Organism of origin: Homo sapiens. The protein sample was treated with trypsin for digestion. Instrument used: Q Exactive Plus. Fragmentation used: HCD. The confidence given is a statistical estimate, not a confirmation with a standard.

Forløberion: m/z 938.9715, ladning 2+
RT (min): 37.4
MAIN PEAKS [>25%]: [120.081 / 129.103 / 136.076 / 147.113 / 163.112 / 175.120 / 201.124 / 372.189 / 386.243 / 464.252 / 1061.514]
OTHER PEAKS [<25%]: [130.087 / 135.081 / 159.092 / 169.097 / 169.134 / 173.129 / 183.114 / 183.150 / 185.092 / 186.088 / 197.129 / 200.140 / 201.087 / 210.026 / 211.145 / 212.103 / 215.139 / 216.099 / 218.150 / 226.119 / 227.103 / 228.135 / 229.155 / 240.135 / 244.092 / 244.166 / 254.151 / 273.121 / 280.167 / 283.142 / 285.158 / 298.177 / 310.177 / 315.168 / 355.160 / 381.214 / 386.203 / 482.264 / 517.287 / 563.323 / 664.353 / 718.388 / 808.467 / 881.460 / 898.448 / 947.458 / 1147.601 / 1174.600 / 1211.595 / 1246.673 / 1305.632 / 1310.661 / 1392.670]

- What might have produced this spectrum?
  LSQGVSMLYSFFMPAAK, probability 99%

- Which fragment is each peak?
  386.243: y4
120.081: imm. F
136.076: imm. Y
129.103: y1-H2O
201.124: b2
372.189: int SQGV
1061.514: y9
147.113: y1
1392.670: y12
240.135: int PAA
517.287: y5
1174.600: y10
173.129: a2
898.448: y8
218.150: y2
273.121: int SQG
130.087: y1-NH3
386.203: b4
285.158: int QGV
200.140: y2-H2O
183.114: b2-H2O
1305.632: y11
664.353: y6